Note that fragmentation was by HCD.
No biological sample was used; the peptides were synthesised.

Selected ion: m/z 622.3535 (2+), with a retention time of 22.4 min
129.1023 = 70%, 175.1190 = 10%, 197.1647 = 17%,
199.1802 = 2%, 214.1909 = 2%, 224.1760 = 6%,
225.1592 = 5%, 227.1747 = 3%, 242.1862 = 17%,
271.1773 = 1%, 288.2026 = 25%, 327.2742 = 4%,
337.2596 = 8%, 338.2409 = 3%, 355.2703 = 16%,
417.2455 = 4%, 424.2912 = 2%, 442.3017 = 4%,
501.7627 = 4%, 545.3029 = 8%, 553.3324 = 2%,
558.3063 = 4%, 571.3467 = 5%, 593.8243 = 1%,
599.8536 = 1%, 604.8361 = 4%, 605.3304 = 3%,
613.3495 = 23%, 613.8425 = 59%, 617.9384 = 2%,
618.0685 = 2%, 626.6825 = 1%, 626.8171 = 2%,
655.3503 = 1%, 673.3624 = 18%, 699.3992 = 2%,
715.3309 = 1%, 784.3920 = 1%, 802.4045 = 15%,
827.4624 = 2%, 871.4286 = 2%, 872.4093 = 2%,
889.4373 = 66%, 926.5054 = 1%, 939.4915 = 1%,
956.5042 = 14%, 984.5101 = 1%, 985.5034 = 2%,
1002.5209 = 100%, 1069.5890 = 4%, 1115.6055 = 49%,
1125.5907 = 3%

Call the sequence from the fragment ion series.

The precursor sits at m/z 622.3535 with charge 2+, so the neutral mass is 1242.692 Da.

Stepping through the y ions from the C-terminus, beginning from water plus a proton (19.018):
y1 175.1190: +156.1012 = R
y2 288.2026: +113.0836 = L/I
y3 417.2455: +129.0429 = E
y4 545.3029: +128.0574 = Q
y5 673.3624: +128.0595 = Q
y6 802.4045: +129.0421 = E
y7 889.4373: +87.0328 = S
y8 1002.5209: +113.0836 = L/I
y9 1115.6055: +113.0846 = L/I
Step from the last y ion to MH+: 128.09 = K

b ions: N-terminus first, starting mass one proton (1.007):
b2 242.1862: +241.1789 = a mass that would fit K + L/I
b3 355.2703: +113.0841 = L/I
b4 442.3017: +87.0314 = S
b5 571.3467: +129.0450 = E
b6 699.3992: +128.0525 = Q
b7 827.4624: +128.0632 = Q
b8 956.5042: +129.0418 = E
b9 1069.5890: +113.0848 = L/I
How far from the last b ion to MH+ minus water? 156.10 = R

The spectrum is assigned to KLLSEQQELR, calculated mass 1242.693 Da. Telling L from I takes more than these masses.

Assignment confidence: confident
Peak annotations: 1002.52 y8 | 889.44 y7 | 613.84 p-NH3++ | 1115.61 y9 | 288.20 y2 | 613.35 p-H2O++ | 673.36 y5 | 242.19 b2 | 355.27 b3 | 802.40 y6 | 956.50 b8 | 175.12 y1 | 337.26 b3-H2O | 545.30 y4 | 224.18 b2-H2O | 571.35 b5 | 225.16 b2-NH3 | 417.25 y3 | 1069.59 b9 | 442.30 b4 | 501.76 y8++ | 558.31 y9++ | 327.27 a3 | 338.24 b3-NH3 | 227.17 int. LL | 199.18 int. LL-CO | 827.46 b7 | 424.29 b4-H2O | 872.41 y7-NH3 | 699.40 b6 | 214.19 a2 | 871.43 y7-H2O | 553.33 b5-H2O | 985.50 y8-NH3 | 984.51 y8-H2O | 271.18 y2-NH3 | 655.35 y5-H2O | 784.39 y6-H2O